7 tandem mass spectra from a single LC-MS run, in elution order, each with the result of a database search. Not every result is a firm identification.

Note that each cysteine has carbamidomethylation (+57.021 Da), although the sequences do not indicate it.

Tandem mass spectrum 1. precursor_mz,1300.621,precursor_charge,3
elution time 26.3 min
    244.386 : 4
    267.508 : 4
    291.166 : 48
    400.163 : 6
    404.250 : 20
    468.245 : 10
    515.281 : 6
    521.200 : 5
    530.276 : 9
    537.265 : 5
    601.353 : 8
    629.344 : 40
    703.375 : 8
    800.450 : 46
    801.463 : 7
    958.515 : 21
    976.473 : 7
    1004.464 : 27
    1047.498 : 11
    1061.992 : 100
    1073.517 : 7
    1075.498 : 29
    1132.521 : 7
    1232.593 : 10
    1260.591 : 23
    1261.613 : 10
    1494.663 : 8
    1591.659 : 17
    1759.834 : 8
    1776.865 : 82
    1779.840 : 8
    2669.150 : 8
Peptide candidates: unassigned
Measured neutral mass: 3898.841 Da

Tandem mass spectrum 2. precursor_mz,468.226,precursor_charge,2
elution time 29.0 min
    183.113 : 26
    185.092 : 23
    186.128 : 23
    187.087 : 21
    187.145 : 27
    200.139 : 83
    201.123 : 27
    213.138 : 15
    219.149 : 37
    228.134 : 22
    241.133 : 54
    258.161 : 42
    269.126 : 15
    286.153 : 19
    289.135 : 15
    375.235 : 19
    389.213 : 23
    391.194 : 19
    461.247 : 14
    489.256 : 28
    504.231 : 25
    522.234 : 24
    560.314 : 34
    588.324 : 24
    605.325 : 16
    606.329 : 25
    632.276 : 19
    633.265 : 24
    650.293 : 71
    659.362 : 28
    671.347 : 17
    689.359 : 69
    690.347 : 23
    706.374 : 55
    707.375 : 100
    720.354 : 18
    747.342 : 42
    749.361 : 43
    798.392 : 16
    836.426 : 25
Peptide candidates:
* WVQMSER (prob. 95%)
Modifications: none | Measured neutral mass: 934.437 Da
Peak labels:
650.29: y5+
749.36: y6+
258.16: a2+
522.23: y4+
633.27: y5-NH3+
391.19: y3+
286.15: b2+

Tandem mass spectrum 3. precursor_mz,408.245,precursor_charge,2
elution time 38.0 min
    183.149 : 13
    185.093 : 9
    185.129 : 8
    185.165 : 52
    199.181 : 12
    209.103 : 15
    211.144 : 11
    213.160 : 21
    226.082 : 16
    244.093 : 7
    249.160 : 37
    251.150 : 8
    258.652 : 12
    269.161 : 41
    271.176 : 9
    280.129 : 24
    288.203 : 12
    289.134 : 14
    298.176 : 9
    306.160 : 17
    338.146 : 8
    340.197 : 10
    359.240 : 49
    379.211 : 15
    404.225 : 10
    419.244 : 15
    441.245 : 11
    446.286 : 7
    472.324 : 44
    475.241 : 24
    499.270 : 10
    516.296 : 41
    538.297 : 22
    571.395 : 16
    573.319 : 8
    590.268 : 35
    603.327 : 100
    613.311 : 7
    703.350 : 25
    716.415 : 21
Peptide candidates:
* VLSPIMR (prob. 95%)
Modifications: none | Measured neutral mass: 814.475 Da
Peak labels:
603.33: y5+
185.17: a2+
516.30: y4+
213.16: b2+
716.42: y6+
306.16: y2+
419.24: y3+
289.13: y2-NH3+
258.65: y4++
499.27: y4-NH3+
298.18: int LSP

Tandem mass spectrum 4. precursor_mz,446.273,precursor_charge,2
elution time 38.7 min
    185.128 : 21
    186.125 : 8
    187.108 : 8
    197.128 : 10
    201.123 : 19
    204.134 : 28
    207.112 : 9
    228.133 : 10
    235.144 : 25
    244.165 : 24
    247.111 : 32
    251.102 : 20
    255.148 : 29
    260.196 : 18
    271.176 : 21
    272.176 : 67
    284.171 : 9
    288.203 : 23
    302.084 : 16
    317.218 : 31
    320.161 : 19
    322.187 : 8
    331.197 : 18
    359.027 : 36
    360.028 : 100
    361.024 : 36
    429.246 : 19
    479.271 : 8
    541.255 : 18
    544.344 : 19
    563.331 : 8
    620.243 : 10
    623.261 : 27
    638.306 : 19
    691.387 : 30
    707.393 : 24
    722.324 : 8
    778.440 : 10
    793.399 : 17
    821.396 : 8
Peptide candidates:
* IAYVGALGK (prob. 70%)
* something unlisted (prob. 30%)
Measured neutral mass: 890.531 Da
Peak labels:
317.22: y3+
204.13: y2+
185.13: b2+
544.34: y6+
429.25: b4-H2O+
778.44: y8+
187.11: y2-NH3+
186.13: y2-H2O+

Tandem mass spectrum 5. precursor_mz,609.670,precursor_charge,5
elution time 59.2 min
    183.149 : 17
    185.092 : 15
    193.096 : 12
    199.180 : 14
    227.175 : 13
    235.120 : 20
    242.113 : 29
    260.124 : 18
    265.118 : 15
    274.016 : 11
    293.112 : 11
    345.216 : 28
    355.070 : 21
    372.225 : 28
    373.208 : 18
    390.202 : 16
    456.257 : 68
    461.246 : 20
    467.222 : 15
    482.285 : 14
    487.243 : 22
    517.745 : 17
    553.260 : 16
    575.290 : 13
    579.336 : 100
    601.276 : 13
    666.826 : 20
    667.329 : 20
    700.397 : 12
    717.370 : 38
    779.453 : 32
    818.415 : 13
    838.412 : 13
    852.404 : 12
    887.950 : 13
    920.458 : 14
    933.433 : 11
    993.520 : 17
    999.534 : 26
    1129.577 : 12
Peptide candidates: not identified
Measured neutral mass: 3043.314 Da

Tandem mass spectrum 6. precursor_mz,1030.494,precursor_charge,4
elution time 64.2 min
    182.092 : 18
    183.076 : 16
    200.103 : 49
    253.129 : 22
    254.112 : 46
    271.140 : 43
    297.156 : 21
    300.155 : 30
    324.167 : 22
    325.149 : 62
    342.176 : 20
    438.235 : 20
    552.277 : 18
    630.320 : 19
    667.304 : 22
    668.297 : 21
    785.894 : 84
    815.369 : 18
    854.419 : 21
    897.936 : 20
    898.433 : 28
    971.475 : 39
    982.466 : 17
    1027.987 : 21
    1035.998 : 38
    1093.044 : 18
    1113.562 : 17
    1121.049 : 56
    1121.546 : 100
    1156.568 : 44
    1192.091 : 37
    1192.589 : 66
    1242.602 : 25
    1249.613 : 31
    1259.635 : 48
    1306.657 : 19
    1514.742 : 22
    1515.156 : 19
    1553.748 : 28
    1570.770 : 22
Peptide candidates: unidentified
Measured neutral mass: 4117.947 Da

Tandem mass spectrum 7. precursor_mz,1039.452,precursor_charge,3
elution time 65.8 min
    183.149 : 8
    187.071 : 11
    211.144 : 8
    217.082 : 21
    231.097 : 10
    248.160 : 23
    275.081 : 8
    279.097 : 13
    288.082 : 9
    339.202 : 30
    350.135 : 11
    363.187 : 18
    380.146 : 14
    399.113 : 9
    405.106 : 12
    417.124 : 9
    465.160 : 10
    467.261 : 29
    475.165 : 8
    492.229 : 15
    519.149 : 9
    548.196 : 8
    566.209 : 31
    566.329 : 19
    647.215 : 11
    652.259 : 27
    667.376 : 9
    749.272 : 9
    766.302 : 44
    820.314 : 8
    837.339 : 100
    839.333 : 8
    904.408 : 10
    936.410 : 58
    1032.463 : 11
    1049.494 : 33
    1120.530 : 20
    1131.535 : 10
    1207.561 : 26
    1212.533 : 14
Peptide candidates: none found
Measured neutral mass: 3115.334 Da
Part of the spectrum fits: DAYDTPLQQVTEEDGDMSALVANCEDTK (3+), giving b2+ 187.07, y2+ 248.16, b3+ 350.14, y3+ 363.19, b4+ 465.16, y4+ 492.23, b5+ 566.21, y5+ 652.26, y6+ 766.30, y7+ 837.34, b8+ 904.41, y8+ 936.41, b9+ 1032.46, y9+ 1049.49, y10+ 1120.53, b10+ 1131.54, y11+ 1207.56

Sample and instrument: The origin of the sample is Leishmania mexicana MHOM/GT/2001/U1103. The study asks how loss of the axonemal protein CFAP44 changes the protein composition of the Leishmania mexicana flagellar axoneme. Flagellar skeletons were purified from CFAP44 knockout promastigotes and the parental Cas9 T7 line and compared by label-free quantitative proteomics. The sample: strain: MHOM/GT/2001/U1103 Cas9 T7; material: flagellar skeletons (axonemes) of promastigotes; genotype: parental (Cas9 T7); extract: detergent- and salt-insoluble flagellar skeleton fraction. Peptides were generated by digestion with trypsin. Instrument and fragmentation method: Q Exactive, HCD.